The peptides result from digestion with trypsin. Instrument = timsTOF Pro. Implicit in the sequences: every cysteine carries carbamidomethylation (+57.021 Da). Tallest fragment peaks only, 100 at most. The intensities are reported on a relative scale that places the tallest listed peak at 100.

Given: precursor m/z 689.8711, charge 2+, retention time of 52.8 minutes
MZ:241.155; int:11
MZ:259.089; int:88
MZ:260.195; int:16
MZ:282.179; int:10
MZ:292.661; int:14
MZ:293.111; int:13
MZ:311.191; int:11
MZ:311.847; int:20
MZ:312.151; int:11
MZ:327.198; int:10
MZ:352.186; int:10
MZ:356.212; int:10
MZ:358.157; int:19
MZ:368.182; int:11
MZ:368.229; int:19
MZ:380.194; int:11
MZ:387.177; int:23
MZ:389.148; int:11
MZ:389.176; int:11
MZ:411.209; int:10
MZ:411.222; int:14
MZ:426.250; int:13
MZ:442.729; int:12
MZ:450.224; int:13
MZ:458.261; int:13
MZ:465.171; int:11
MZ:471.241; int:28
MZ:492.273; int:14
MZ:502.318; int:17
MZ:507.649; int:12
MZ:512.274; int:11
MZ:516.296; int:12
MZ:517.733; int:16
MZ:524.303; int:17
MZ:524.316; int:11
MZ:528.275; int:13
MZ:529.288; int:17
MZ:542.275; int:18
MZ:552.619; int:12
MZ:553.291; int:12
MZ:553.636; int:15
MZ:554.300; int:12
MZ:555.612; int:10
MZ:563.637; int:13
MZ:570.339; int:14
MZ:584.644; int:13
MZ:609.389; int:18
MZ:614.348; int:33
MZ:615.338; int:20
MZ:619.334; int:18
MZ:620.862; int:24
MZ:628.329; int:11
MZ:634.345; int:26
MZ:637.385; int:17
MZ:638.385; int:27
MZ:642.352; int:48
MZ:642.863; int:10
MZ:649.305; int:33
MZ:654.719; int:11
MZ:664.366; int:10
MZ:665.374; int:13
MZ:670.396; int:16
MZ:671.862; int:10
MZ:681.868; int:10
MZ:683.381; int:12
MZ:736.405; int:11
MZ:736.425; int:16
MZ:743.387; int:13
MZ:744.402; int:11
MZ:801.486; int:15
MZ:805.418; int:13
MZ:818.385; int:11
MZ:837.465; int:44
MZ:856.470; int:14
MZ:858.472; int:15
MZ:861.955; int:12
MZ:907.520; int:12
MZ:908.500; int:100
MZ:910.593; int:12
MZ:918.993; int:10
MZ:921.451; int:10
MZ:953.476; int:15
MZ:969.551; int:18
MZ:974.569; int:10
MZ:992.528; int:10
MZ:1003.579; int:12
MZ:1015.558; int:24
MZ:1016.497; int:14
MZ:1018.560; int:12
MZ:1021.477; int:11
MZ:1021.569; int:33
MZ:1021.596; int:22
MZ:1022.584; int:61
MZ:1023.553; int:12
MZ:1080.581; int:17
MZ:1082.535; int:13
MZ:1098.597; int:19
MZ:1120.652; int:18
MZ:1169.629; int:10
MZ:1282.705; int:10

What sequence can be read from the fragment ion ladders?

The precursor, m/z 689.8711 with charge state 2+, has neutral mass 1377.728 Da.

y ions in order from the C-terminus, measured from water plus a proton (19.018):
y2 260.195: +241.177 = tentatively K + L/I, order unknown
y4 502.318: +242.123 = tentatively E + L/I, or K + N, order unknown
y5 665.374: +163.056 = Y
y6 736.425: +71.051 = A
y7 837.465: +101.040 = T
y8 908.500: +71.035 = A
y9 1021.596: +113.096 = L/I
y10 1120.652: +99.056 = V
From the end of the y ladder to the whole peptide (MH+): 258.08 = perhaps E + E

For the b series, read from the N-terminus and start from a proton (1.007):
b2 259.089: +258.082 = perhaps E + E
b3 358.157: +99.068 = V
b4 471.241: +113.084 = L/I
b5 542.275: +71.034 = A

From these steps alone: {258.082}VLATAY{242.123}{241.177}. Read L as L or I.

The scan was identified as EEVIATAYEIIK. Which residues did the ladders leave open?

EE weighs 258.085, for the gap of 258.082.
EI weighs 242.127, for the gap of 242.123.
IK weighs 241.179, for the gap of 241.177.
The whole peptide comes to 1377.739 Da, against 1377.728 measured.

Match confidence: confident, 99%
Assignments: {"y2": 260.195, "y4": 502.318, "y5": 665.374, "y6": 736.425, "y7": 837.465, "y8": 908.500, "y9": 1021.596, "y10": 1120.652, "b2": 259.089, "b3": 358.157, "b4": 471.241, "b5": 542.275, "y9-H2O": 1003.579, "int. EII": 356.212}